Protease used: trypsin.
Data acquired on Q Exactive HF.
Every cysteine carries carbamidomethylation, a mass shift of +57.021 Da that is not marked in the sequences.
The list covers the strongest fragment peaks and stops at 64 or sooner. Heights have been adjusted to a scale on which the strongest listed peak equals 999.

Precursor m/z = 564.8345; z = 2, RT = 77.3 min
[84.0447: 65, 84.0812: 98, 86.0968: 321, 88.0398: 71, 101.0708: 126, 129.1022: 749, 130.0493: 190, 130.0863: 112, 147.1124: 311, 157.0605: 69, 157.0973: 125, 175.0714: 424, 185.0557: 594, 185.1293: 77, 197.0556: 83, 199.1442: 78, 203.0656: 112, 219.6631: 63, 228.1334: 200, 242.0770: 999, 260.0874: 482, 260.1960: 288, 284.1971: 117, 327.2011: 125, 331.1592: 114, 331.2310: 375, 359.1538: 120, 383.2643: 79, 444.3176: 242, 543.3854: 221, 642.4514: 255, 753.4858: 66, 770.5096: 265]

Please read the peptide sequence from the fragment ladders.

The precursor at m/z 564.8345 with charge 2+ has a neutral mass of 1127.654 Da.

y ladder from the C-terminus, baseline water + proton = 19.018:
y1 147.1124: +128.0946 = K
y2 260.1960: +113.0836 = L/I
y3 331.2310: +71.0350 = A
y4 444.3176: +113.0866 = L/I
y5 543.3854: +99.0678 = V
y6 642.4514: +99.0660 = V
y7 770.5096: +128.0582 = Q
Interval from the last y ion to the full peptide (MH+): 358.15 = residues not identified by this step

b ladder (N-terminus first), start = proton (1.007):
b2 203.0656: +202.0583 = possibly A + M, or D + S
b3 260.0874: +57.0218 = G
b4 359.1538: +99.0664 = V

What the steps support is [202.0583 Da]GVQVVLALK; they leave the rest open. Each L may be isoleucine.

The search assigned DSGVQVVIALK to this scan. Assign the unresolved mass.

The gap of 202.0583 is DS, calculated 202.059.
The peptide's calculated mass is 1127.655 Da.

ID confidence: high
Interpreted peaks: {"84.0447": "imm(Q-17)", "84.0812": "imm(K-17)", "86.0968": "imm(L/I)", "88.0398": "a1", "101.0708": "imm(Q)", "129.1022": "y1-18", "130.0863": "y1-17", "147.1124": "y1", "157.0973": "internal GV", "175.0714": "a2", "185.0557": "b2-18", "185.1293": "internal IA", "199.1442": "internal VV", "203.0656": "b2", "228.1334": "internal VQ", "242.0770": "b3-18", "260.0874": "b3", "260.1960": "y2", "284.1971": "internal VIA", "327.2011": "internal VQV", "331.1592": "a4", "331.2310": "y3", "359.1538": "b4", "383.2643": "internal VVIA", "444.3176": "y4", "543.3854": "y5", "642.4514": "y6", "753.4858": "y7-17", "770.5096": "y7"}